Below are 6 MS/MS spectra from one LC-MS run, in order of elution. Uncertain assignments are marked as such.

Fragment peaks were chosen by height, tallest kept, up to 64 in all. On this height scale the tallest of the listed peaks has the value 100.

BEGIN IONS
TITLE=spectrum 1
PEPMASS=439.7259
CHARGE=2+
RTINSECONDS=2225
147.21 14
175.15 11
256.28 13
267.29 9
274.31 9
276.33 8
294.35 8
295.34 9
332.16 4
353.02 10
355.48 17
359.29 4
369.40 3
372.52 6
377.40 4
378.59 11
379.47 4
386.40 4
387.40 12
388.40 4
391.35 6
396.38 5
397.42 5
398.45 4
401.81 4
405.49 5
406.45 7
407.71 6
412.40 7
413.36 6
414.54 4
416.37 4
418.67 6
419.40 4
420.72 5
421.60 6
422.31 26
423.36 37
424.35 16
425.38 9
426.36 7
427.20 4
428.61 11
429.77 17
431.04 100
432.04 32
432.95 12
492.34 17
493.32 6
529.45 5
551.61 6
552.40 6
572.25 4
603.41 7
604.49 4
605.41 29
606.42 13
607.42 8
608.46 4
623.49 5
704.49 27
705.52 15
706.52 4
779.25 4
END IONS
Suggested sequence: SSVLTN(+0.98)EK (confident)
Ions assigned: {"431.04": "parent-H2O^2", "605.41": "y5", "704.49": "y6", "492.34": "y4", "705.52": "y6 13C", "147.21": "y1 or a2", "606.42": "y5 13C", "256.28": "b3-H2O", "387.40": "b4", "175.15": "b2", "353.02": "y6^2", "274.31": "b3", "276.33": "y2", "603.41": "b6", "493.32": "y4 13C", "391.35": "y3", "359.29": "a4", "388.40": "b4 13C", "369.40": "b4-H2O"}

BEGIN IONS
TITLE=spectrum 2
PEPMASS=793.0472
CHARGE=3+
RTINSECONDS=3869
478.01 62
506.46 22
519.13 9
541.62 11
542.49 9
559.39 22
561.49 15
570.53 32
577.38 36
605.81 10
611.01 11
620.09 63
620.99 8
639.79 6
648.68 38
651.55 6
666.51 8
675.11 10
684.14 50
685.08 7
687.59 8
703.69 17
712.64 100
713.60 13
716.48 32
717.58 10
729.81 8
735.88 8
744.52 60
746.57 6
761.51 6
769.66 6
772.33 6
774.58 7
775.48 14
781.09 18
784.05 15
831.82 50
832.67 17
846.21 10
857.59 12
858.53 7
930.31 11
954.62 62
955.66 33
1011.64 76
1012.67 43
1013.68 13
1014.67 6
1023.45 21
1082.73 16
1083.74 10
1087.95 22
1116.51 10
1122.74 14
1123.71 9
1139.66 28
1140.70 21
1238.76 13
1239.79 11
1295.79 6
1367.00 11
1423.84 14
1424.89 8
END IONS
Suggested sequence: GDTGAKGEP(+15.99)GPVGVQGPP(+15.99)GPAGEEGK (likely)
Ions assigned: {"712.64": "b16^2", "1011.64": "y11", "620.09": "y13^2 or b14^2", "478.01": "y10^2", "954.62": "y10", "744.52": "y8", "831.82": "y18^2", "684.14": "b15^2", "1012.67": "y11 13C", "648.68": "y14^2", "955.66": "y10 13C", "570.53": "b13^2", "716.48": "b8", "1139.66": "y12 or b13", "1087.95": "b24^2", "559.39": "a7", "506.46": "y11^2", "1023.45": "b23^2", "703.69": "b16-H2O^2", "1082.73": "b12", "1423.84": "b16", "1238.76": "y13 or b14", "857.59": "y9", "930.31": "b21^2", "611.01": "b14-H2O^2 or y13-H2O^2", "1116.51": "b25^2", "675.11": "b15-H2O^2", "846.21": "b19^2", "1083.74": "b12 13C", "717.58": "b8 13C", "1424.89": "b16 13C", "735.88": "y24^3", "687.59": "y7", "1295.79": "y14", "746.57": "y16^2"}

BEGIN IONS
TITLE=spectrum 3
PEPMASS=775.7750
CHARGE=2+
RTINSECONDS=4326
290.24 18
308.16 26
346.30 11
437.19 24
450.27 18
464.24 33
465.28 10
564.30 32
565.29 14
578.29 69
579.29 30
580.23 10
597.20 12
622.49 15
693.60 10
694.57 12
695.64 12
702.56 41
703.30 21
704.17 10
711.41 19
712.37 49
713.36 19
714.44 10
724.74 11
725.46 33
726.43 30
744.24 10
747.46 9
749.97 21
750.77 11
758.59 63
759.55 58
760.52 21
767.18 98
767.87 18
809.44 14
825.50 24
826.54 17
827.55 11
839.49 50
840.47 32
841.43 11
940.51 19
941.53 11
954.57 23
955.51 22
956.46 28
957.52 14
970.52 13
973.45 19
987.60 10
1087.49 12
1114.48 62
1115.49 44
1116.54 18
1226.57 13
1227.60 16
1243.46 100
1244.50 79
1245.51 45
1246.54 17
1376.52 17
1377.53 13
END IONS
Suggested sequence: FC(+57.02)EC(+57.02)DNFNC(+71.04)DR (likely)
Ions assigned: {"1243.46": "y9", "767.18": "parent-H2O^2", "1244.50": "y9 13C", "578.29": "y4", "1114.48": "y8", "839.49": "y6", "712.37": "b5", "1115.49": "y8 13C", "702.56": "y10^2", "464.24": "y3", "725.46": "y5", "840.47": "y6 13C", "579.29": "y4 13C", "308.16": "b2", "437.19": "b3", "954.57": "y7", "973.45": "b7", "713.36": "b5 13C", "290.24": "y2", "1376.52": "b10", "622.49": "y9^2", "1377.53": "b10 13C", "1087.49": "b8", "597.20": "b4", "465.28": "y3 13C"}

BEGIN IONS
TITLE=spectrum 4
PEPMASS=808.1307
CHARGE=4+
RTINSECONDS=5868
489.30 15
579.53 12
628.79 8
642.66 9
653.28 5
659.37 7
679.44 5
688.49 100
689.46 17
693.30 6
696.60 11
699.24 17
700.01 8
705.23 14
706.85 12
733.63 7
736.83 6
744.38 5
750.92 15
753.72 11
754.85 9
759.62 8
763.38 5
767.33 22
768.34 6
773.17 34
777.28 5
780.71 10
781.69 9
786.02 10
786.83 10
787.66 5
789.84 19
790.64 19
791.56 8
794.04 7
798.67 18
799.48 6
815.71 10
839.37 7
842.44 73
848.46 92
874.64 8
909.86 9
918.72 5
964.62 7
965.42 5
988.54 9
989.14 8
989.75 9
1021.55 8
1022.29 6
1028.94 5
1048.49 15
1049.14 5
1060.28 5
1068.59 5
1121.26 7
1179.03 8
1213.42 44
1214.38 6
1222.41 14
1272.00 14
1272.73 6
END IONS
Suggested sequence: QKQEEESLGQVTDQVEVN(+0.98)AQNSVPDEEAK (unlikely); alternatively QKQEEESLGQVTDQVEVNAQN(+0.98)SVPDEEAK (unlikely); alternatively QKQEEESLGQVTDQVEVNAQ(+0.98)NSVPDEEAK (unlikely); alternatively QKQEEESLGQVTDQ(+0.98)VEVNAQNSVPDEEAK (unlikely)
Localization is not certain.
Ions assigned for the first candidate: {"688.49": "y6", "1213.42": "b22-H2O^2 or b22-NH3^2", "689.46": "y6 13C", "1048.49": "b19-H2O^2", "1222.41": "b22^2", "1272.00": "b23^2", "579.53": "b10^2", "815.71": "y15^2", "988.54": "y9", "874.64": "y8", "628.79": "b11^2", "964.62": "b17^2", "736.83": "b13^2", "679.44": "b12^2"}

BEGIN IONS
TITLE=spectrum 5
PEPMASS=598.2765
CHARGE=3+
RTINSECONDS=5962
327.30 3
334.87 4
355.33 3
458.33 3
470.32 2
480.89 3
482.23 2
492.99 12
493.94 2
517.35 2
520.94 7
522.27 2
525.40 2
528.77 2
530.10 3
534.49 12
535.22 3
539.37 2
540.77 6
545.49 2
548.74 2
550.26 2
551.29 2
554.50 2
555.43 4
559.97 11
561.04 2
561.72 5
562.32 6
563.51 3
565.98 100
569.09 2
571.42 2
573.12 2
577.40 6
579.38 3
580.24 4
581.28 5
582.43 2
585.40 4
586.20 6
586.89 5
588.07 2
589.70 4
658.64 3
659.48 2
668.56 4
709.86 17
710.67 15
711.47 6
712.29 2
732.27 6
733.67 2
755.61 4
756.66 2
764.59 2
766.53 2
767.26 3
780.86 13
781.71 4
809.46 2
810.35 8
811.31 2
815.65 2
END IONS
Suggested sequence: YS(+79.97)FSEDTKSPLSVPR (probable); alternatively YSFS(+79.97)EDTKSPLSVPR (unlikely)
Localization is not certain.
Ions assigned for the first candidate: {"565.98": "parent-H3PO4^3", "492.99": "y9^2", "458.33": "y4", "571.42": "y5"}

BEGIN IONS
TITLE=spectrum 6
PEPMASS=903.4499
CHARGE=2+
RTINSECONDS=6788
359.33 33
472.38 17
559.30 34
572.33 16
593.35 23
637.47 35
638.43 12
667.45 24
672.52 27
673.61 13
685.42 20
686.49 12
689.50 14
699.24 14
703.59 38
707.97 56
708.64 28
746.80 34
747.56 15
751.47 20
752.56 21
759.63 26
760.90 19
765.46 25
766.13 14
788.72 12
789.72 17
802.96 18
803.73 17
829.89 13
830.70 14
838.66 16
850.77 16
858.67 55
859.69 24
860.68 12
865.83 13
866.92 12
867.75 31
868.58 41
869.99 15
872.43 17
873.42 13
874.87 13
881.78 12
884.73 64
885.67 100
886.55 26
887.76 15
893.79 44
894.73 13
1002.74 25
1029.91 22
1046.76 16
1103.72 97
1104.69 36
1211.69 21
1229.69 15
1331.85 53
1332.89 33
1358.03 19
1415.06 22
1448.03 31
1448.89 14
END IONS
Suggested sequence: EFDPTITD(+57.02)ASLSLPSR (likely)
Ions assigned: {"1103.72": "y10", "707.97": "y13^2", "703.59": "b6", "1104.69": "y10 13C", "559.30": "y5", "359.33": "y3", "1448.03": "b13", "672.52": "y6", "759.63": "y7", "1002.74": "y9", "765.46": "y14^2", "1415.06": "y13", "685.42": "b6-H2O", "472.38": "y4", "572.33": "b5-H2O", "1229.69": "b11-H2O", "830.70": "y8", "1448.89": "b13 13C", "673.61": "y6 13C"}

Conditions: The sample under study is from Homo sapiens. Recorded for this sample: material: carotid atherosclerotic plaque tissue; clinical group: carotid atherosclerosis; method: SDS-PAGE in-gel tryptic digest, label-free LC-MS/MS; fraction: gel band 4. Protein cleavage by trypsin. Fragmentation = CID. Fragment m/z values are accurate only to about 0.5.